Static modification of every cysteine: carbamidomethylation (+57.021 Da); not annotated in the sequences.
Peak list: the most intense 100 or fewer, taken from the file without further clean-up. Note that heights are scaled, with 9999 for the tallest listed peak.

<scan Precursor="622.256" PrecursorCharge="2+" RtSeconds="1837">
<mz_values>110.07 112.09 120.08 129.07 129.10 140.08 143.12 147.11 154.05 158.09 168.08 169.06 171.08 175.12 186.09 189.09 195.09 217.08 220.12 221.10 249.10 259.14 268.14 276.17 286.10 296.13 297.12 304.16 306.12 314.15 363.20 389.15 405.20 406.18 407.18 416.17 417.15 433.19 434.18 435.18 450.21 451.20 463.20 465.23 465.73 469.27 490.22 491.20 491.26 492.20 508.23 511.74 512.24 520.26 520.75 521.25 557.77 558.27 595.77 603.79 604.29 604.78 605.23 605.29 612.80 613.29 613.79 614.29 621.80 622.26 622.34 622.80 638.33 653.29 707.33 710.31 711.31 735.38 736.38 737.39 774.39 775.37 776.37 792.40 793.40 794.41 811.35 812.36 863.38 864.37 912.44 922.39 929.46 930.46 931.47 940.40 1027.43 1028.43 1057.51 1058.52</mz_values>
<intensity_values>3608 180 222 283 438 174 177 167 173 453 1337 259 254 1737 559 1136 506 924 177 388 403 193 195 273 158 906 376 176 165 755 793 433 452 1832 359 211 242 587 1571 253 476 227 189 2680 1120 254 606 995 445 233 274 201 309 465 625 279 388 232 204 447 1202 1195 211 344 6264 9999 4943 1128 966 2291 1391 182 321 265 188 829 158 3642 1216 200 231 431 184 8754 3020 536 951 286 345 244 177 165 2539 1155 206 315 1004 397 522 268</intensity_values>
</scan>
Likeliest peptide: SESETGYGEER - 99%
PTMs: none
Calculated mass: 1242.5000 Da
Intensity explained: 12%
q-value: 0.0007
Taxon: Brassica napus
Peaks accounted for: 406.18 is y7 2+, 175.12 is y1, 189.09 is a2, 1027.43 is y9, 811.35 is y7, 217.08 is b2, 710.31 is y6, 490.22 is y4, 158.09 is y1-NH3, 1028.43 is y9 13C, 940.40 is y8, 812.36 is y7 13C, 653.29 is y5, 112.09 is immonium R-NH3, 304.16 is y2, 922.39 is y8-H2O, 286.10 is b3-H2O, 711.31 is y6 13C

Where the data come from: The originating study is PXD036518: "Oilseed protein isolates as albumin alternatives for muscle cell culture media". Protein digestion was performed with trypsin. MS instrument: Orbitrap Exploris 480 | fragmentation: HCD.